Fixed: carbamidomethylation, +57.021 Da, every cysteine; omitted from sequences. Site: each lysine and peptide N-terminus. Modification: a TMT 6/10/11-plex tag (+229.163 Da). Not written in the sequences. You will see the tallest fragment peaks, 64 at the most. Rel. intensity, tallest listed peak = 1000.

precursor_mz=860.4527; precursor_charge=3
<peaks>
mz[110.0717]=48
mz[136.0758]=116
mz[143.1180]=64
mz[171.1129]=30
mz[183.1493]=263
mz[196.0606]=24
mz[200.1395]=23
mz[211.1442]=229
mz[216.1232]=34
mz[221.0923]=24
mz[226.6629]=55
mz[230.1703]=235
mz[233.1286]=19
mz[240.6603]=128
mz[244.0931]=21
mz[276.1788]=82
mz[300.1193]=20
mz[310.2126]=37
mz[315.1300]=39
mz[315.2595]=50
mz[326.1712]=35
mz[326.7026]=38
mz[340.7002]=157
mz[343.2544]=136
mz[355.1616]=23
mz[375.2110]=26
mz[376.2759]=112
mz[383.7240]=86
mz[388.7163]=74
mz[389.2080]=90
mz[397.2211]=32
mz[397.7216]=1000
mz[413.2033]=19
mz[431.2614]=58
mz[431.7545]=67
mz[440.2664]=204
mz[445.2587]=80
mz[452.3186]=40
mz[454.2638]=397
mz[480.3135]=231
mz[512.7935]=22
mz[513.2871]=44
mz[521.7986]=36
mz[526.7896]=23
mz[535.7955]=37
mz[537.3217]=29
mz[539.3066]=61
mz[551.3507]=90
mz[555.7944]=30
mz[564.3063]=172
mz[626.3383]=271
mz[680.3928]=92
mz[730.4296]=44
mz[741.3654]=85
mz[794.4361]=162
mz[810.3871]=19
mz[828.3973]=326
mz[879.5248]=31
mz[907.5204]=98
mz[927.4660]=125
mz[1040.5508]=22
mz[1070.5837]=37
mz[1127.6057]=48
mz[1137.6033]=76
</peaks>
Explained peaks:
Imm-H 110.0717
Imm-Y 136.0758
internal GI-CO 143.1180
internal GI 171.1129
internal PL-CO 183.1493
internal PL 211.1442
internal YG 221.0923
whole tag 230.1703
b2 2+ 240.6603
internal EN 244.0931
b3 2+ 276.1788
internal SDP 300.1193
internal PLV 310.2126
internal AEN 315.1300
a1 315.2595
internal DPL 326.1712
b4 2+ 340.7002
b1 343.2544
y1 376.2759
b5-H2O 2+ 388.7163
b5-NH3 2+ 389.2080
b5 2+ 397.7216
internal ISDP 413.2033
b6-H2O 2+ 445.2587
a2 452.3186
b6 2+ 454.2638
b2 480.3135
b7-H2O 2+ 526.7896
b7 2+ 535.7955
y2 539.3066
b3 551.3507
b8-NH3 2+ 555.7944
b8 2+ 564.3063
y3 626.3383
b4 680.3928
y4 741.3654
b5 794.4361
y5-H2O 810.3871
y5 828.3973
a6 879.5248
b6 907.5204
y6 927.4660
y7 1040.5508
b7 1070.5837
b8 1127.6057
y8 1137.6033
Ranking:
  IHAENLYGISDPLVSDSM(diox)K (probable, 90%)
Modifications: dioxidation on M18 | Elemental formula: C107[13C]8H185N25[15N]2O37S | Mass error: +0.3 ppm | Intensity explained: 87% | Bond coverage: 16 of 18 | From protein: Titin (Ttn, A2ASS6) | Location: 18775-18793 | Taxon: Mus musculus | Measured neutral mass: 2578.336 Da | Stretches of unproven order: I9-D11

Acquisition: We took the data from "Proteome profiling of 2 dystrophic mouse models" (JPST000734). Source species: Mus musculus. Sample conditions: strain: C57BL/6 background; material: tibialis anterior muscle; health: mixed: healthy and Duchenne muscular dystrophy models; time: 80 weeks of age; multiplexed genotypes: wild type, mdx, mdx52 (3 mice each); fraction: IEF fraction 47. Cleaved with trypsin. Instrument: Q Exactive; fragmentation: HCD.